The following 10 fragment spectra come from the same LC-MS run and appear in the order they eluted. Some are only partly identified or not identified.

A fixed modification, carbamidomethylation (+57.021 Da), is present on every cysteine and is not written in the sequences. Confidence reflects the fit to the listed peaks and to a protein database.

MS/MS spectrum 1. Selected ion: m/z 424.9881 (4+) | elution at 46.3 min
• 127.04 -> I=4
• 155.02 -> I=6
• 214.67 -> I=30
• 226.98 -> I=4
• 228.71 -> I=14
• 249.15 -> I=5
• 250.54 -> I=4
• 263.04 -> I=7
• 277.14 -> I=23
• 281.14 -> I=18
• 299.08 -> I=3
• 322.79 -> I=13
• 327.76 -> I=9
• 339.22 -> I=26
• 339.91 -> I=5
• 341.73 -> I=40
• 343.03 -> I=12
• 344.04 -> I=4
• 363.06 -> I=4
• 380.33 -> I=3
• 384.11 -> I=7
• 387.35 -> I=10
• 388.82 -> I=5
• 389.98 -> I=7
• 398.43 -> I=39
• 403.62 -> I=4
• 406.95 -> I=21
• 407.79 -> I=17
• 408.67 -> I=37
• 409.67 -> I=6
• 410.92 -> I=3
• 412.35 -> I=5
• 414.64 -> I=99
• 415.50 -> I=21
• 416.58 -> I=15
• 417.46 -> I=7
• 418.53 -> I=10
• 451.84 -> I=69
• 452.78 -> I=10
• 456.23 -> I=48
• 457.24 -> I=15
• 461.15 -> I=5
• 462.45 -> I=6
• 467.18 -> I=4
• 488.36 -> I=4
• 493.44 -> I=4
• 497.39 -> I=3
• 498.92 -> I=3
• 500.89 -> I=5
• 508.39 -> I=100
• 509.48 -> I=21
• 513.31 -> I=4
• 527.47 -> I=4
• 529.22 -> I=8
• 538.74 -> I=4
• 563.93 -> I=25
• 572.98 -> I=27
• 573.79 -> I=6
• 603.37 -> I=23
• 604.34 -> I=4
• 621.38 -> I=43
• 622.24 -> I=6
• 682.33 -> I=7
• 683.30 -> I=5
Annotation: 322.79 is y5++, 387.35 is y6++, 451.84 is y7++, 508.39 is y8++, 339.22 is y8+++, 572.98 is y9++, 621.38 is y10++, 414.64 is y10+++, 343.03 is b3, 456.23 is b4, 228.71 is b4++, 277.14 is b5++, 682.33 is b6, 341.73 is b6++, 398.43 is b7++, 513.31 is y4-H2O, 563.93 is y9-H2O++, 457.24 is b4 M+1
Candidate peptides:
#1 SRVLPELEEIREAR (0.99)

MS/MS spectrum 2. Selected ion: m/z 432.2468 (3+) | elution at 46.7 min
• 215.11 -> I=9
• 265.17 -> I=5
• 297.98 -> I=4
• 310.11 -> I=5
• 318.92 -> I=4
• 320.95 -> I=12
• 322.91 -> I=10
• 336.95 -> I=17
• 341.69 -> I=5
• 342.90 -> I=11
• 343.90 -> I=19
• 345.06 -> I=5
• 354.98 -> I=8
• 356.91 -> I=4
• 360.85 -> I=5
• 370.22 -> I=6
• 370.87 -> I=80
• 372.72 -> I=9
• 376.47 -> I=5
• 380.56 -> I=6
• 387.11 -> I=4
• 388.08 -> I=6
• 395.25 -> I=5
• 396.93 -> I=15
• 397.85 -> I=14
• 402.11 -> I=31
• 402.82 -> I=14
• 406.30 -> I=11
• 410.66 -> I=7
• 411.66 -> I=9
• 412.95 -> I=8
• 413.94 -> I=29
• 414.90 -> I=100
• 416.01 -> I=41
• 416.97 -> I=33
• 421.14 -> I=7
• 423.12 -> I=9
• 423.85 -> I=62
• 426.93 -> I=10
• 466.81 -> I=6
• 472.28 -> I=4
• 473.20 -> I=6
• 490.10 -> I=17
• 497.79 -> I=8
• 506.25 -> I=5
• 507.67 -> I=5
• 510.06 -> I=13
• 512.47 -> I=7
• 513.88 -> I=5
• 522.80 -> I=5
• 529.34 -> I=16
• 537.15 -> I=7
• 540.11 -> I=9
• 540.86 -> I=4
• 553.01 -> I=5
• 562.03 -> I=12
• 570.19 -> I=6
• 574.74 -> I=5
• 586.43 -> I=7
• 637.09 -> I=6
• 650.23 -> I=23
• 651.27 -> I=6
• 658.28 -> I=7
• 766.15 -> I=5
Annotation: 529.34 is y4, 658.28 is y5, 342.90 is b3, 490.10 is b4, 637.09 is b5, 766.15 is b6, 574.74 is b9++
Candidate peptides:
#1 RGEFFELIRK (0.99)

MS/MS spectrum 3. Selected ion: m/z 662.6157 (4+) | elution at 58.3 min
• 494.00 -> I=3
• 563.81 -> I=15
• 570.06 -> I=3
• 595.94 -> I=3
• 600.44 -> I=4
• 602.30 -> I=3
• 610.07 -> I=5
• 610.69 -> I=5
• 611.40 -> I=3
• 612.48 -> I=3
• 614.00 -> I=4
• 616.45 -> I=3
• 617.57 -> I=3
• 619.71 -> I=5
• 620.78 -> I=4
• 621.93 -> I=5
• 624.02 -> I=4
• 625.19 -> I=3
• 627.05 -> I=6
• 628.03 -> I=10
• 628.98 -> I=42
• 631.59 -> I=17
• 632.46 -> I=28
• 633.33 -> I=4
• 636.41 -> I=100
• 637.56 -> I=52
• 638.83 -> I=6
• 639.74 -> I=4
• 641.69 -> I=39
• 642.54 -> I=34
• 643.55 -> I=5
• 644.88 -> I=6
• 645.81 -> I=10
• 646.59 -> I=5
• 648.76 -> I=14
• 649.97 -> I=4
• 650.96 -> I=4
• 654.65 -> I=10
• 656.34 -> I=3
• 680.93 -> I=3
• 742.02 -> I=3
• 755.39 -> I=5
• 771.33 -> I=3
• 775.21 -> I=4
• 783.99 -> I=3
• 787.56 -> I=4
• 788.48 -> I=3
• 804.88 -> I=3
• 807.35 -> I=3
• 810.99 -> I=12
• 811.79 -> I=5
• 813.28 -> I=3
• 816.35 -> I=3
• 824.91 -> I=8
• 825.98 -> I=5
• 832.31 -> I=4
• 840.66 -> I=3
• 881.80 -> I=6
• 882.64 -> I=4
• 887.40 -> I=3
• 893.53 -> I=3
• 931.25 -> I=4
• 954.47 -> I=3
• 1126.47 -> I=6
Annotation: 787.56 is y7, 755.39 is b7, 810.99 is b22+++, 563.81 is y15-H2O+++
Candidate peptides:
#1 RIVITGDADIDHDQVLVQAIKEAK (0.90)

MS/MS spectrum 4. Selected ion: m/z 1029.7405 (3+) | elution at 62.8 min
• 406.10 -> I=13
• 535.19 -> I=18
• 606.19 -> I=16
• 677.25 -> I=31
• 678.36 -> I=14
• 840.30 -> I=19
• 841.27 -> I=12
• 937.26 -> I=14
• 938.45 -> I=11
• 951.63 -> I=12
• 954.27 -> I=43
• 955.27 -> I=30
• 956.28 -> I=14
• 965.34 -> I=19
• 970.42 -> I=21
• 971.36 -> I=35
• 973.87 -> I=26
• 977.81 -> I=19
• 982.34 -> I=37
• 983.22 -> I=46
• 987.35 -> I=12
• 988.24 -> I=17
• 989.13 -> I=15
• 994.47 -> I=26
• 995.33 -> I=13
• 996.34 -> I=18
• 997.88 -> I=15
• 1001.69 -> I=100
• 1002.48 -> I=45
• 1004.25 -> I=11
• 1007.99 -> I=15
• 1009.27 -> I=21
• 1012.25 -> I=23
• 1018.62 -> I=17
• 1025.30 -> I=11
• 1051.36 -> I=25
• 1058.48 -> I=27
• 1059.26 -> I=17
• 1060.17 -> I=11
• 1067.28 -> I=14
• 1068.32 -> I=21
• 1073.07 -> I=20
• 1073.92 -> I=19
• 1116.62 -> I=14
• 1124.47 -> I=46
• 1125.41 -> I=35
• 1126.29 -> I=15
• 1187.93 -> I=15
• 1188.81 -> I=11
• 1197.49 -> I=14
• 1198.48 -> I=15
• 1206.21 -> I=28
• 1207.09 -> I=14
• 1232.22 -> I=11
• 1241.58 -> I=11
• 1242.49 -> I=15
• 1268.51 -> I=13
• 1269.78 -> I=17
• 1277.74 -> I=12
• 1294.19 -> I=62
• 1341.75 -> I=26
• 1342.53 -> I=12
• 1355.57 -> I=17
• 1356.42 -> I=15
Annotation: 406.10 is y3, 535.19 is y4, 606.19 is y5, 677.25 is y6, 840.30 is y7, 954.27 is y8, 1025.30 is y9, 1124.47 is y10, 1051.36 is y18++, 1355.57 is y23++, 987.35 is b8, 982.34 is b16++, 1067.28 is b18++, 1206.21 is b20++, 1241.58 is b21++, 1341.75 is b23++, 1058.48 is b18-H2O++, 937.26 is y24+++ or y8-NH3, 678.36 is y6 M+1, 841.27 is y7 M+1, 955.27 is y8 M+1, 1125.41 is y10 M+1
Candidate peptides:
#1 YDVCSCSDSRDCLCNAVANYAAECAR (0.90)

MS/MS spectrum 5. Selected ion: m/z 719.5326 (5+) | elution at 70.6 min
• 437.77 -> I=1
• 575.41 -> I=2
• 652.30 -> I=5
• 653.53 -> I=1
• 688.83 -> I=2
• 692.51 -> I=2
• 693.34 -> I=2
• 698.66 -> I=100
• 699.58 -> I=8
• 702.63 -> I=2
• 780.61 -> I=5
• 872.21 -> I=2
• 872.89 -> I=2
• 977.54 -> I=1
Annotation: none made
Candidate peptides: unassigned

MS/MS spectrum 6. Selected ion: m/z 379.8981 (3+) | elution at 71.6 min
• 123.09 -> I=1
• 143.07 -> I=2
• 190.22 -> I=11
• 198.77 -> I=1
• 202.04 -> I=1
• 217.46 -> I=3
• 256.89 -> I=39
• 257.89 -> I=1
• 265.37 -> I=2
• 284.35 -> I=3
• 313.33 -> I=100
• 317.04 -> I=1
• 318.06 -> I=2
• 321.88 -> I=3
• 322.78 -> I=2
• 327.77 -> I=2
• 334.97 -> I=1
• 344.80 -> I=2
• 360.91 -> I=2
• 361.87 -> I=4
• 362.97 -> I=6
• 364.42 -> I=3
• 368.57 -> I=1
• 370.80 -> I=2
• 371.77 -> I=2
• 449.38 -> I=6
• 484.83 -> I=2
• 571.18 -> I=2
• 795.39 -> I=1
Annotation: 256.89 is b5++, 313.33 is b6++, 361.87 is b7++
Candidate peptides:
#1 GFPLPLPAGIR (0.55)
#2 something unlisted (0.45)

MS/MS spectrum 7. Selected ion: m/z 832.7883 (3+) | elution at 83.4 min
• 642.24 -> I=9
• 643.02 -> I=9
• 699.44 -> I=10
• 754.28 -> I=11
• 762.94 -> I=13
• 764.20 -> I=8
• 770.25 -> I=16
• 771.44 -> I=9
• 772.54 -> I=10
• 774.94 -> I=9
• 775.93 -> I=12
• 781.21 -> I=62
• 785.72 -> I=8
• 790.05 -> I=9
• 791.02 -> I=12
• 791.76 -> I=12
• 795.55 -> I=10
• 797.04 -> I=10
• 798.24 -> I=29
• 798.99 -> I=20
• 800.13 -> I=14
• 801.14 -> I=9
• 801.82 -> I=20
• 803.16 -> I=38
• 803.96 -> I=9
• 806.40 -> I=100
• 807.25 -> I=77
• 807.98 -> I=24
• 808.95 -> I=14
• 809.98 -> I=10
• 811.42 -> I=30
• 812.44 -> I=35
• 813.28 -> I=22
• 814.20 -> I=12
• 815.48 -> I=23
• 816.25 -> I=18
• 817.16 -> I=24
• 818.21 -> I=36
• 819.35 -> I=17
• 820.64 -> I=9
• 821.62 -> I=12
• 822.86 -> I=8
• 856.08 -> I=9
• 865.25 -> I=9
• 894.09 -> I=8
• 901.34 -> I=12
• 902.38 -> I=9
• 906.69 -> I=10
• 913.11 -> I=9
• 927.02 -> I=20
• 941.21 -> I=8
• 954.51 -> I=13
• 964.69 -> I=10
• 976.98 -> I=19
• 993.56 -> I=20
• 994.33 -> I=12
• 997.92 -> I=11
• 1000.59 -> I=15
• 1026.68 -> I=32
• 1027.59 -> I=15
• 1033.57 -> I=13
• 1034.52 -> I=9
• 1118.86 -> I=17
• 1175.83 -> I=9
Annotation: 901.34 is y8, 762.94 is b15++, 856.08 is b17++, 1033.57 is b20++, 1118.86 is b22++, 1175.83 is b23++
Candidate peptides:
#1 RASELAVSEVAGLLQADLQNGLNK (0.90)

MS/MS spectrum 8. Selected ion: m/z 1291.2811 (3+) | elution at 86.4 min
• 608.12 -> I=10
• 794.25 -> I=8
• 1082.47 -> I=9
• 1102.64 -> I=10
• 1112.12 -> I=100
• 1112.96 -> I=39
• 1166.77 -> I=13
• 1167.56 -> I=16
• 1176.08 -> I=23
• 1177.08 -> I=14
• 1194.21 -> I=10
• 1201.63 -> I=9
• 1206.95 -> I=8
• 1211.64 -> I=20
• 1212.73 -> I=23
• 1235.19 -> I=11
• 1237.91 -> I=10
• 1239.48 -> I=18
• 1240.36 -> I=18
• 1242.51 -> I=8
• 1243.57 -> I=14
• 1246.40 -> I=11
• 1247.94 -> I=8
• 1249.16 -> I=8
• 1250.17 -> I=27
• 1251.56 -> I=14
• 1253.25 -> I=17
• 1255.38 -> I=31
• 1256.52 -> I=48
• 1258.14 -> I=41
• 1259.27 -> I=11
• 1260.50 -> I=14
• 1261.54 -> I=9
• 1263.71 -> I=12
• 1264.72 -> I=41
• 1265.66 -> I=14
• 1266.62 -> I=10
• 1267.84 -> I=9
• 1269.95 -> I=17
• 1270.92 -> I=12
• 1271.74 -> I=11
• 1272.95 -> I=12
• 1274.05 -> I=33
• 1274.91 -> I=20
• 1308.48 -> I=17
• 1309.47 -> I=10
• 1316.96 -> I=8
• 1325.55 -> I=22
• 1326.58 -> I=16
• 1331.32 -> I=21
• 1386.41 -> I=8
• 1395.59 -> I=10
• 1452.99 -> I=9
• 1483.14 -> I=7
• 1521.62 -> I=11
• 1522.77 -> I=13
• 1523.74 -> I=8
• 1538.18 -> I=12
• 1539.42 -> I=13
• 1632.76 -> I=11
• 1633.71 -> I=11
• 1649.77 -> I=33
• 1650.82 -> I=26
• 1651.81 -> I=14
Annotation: 608.12 is y5, 794.25 is y7, 1239.48 is y11, 1386.41 is y12, 1112.12 is y19++, 1176.08 is y20++, 1274.05 is y22++, 1331.32 is y23++, 1395.59 is y24++, 1082.47 is b9, 1211.64 is b10, 1325.55 is b11, 1521.62 is b13, 1649.77 is b14, 1243.57 is b21++, 1316.96 is b22++, 1632.76 is b28++ or b14-NH3, 1326.58 is b11 M+1, 1650.82 is b14 M+1
Candidate peptides:
#1 QLETVRELLENPVQPINDM[Oxidation]SYFGCLDSVMENSK (0.90)

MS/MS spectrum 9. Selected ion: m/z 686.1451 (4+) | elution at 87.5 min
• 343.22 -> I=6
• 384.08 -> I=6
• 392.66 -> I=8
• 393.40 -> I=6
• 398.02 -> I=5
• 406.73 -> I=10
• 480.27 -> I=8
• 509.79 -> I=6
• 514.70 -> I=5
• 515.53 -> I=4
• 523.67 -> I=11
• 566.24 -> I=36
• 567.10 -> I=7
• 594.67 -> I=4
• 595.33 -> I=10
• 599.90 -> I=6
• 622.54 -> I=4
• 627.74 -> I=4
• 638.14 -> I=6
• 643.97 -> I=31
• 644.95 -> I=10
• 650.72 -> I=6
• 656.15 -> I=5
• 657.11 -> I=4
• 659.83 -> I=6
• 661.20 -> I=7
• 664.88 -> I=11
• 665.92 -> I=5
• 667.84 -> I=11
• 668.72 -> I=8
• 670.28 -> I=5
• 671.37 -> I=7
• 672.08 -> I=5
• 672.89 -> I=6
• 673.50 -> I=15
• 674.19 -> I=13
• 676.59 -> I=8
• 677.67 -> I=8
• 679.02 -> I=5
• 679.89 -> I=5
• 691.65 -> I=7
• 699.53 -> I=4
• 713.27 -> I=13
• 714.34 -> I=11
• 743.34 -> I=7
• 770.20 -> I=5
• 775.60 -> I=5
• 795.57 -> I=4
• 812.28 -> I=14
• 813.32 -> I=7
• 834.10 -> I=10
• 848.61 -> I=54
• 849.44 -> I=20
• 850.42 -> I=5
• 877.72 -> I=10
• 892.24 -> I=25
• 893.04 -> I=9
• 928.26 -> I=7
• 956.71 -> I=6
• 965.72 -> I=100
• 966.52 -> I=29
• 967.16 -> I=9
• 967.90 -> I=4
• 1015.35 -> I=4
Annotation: 599.90 is y13++, 848.61 is y18++, 566.24 is y18+++, 892.24 is y19++, 595.33 is y19+++, 965.72 is y20++, 1015.35 is y21++, 834.10 is y25+++, 713.27 is b6, 812.28 is b7, 406.73 is b7++, 523.67 is b9++, 813.32 is b7 M+1
Candidate peptides:
#1 NQDKNIVFSPLSISAALALVSLGAKGK (0.90)

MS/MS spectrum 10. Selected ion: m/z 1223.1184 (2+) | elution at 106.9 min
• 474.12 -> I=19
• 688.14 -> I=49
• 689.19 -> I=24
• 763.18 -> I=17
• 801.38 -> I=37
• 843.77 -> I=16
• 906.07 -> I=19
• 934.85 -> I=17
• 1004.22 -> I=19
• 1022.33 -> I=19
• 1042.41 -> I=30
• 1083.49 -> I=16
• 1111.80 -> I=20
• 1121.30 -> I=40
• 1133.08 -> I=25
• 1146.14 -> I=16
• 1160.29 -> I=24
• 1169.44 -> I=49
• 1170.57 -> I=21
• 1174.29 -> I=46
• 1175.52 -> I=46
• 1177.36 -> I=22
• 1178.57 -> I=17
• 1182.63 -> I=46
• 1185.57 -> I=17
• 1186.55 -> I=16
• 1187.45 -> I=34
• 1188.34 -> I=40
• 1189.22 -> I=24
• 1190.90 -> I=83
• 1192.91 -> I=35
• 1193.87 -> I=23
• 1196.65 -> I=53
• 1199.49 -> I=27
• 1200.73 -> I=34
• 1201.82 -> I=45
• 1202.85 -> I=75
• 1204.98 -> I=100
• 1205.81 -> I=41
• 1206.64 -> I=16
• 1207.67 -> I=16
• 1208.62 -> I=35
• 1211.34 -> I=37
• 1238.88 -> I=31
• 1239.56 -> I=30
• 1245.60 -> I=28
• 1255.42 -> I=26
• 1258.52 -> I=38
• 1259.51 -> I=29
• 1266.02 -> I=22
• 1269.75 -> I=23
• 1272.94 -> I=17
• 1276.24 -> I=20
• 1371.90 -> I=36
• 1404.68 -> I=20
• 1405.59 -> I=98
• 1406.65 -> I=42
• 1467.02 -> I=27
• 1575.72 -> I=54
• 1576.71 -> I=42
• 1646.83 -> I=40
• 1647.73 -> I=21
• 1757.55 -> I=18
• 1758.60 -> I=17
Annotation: 474.12 is y4, 688.14 is y6, 801.38 is y7, 1042.41 is y9, 1258.52 is y11, 1405.59 is y12, 1575.72 is y14, 1646.83 is y15, 1187.45 is b12, 1022.33 is b11-H2O, 1169.44 is b12-H2O, 689.19 is y6 M+1, 1170.57 is b12-H2O M+1, 1259.51 is y11 M+1, 1406.65 is y12 M+1, 1576.71 is y14 M+1, 1647.73 is y15 M+1
Candidate peptides:
#1 SSAAMSTYAGIFTDQLLTLLRGE (0.90)

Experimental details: Proteolytic enzyme: trypsin. Which fragmentation method? CID. Fragment masses are of low resolution, good to about 0.5 m/z.